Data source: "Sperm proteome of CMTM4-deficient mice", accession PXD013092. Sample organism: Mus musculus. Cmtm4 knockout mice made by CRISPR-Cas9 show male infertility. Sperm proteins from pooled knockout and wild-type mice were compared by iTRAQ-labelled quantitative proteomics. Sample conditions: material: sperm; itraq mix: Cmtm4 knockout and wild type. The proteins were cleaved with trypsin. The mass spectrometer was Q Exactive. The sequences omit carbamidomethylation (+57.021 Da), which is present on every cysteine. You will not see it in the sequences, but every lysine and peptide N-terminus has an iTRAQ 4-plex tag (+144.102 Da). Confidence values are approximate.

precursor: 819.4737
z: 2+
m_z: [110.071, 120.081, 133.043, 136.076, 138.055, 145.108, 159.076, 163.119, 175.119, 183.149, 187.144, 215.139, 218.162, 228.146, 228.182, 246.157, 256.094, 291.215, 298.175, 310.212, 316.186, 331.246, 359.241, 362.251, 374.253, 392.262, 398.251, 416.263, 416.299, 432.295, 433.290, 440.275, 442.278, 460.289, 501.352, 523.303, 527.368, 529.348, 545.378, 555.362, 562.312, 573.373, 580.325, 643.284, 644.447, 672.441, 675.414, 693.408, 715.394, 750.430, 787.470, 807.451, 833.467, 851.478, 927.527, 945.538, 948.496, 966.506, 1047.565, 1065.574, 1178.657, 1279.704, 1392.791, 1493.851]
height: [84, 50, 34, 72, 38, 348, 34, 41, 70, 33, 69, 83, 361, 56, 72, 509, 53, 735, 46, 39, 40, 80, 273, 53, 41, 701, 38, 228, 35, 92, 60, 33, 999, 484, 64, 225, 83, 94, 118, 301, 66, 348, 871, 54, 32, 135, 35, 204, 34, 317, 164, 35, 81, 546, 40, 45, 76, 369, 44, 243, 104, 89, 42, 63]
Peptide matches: {"TLTIVDTGIGMTK": "50%", "TLTLVDTGIGMTK": "50%"}
Measured neutral mass: 1636.933 Da
Ion assignments (best match): 145.108 cleaved tag, 159.076 TG internal, 187.144 LT-CO internal, 215.139 LT internal, 218.162 a1, 246.157 b1, 291.215 y1, 331.246 a2, 359.241 b2, 374.253 y2-H2O, 392.262 y2, 432.295 a3, 442.278 b3-H2O, 460.289 b3, 523.303 y3, 545.378 a4, 555.362 b4-H2O, 562.312 y4-H2O, 573.373 b4, 580.325 y4, 644.447 a5, 672.441 b5, 693.408 y5, 750.430 y6, 787.470 b6, 833.467 y7-H2O, 851.478 y7, 927.527 b8-H2O, 945.538 b8, 948.496 y8-H2O, 966.506 y8, 1047.565 y9-H2O, 1065.574 y9, 1178.657 y10, 1279.704 y11, 1392.791 y12